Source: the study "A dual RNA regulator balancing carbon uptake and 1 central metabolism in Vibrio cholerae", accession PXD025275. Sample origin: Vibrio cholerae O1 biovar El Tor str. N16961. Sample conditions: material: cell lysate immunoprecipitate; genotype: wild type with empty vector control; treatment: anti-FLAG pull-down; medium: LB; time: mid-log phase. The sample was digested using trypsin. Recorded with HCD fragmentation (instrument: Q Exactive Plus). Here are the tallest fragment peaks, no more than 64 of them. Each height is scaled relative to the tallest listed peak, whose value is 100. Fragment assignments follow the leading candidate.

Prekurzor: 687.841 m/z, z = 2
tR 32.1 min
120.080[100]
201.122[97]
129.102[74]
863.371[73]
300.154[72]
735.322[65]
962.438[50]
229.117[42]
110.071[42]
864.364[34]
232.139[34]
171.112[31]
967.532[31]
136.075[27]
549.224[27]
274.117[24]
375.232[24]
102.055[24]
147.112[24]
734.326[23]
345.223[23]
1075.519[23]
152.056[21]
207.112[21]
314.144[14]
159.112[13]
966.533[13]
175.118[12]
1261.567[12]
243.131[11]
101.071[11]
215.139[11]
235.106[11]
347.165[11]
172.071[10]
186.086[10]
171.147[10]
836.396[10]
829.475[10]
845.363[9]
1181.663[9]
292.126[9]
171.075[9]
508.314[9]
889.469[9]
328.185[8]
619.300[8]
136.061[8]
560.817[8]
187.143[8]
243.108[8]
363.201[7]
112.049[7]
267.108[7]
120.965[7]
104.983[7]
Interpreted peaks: 102.055 [imm(E)], 171.112 [b_2], 175.118 [y_1], 300.154 [b_3], 375.232 [y_3], 619.300 [y_5], 734.326 [y_6], 845.363 [y_7-H2O], 863.371 [y_7], 962.438 [y_8], 1075.519 [y_9]
Assignment: LGELVEDEDLSR
Est. probability: 99%
Formula: C57H95N15O24; Share of listed intensity explained: 27%; Backbone bonds with an ion: 8 of 11; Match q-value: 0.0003; Organism: Vibrio cholerae; Measured neutral mass: 1373.667 Da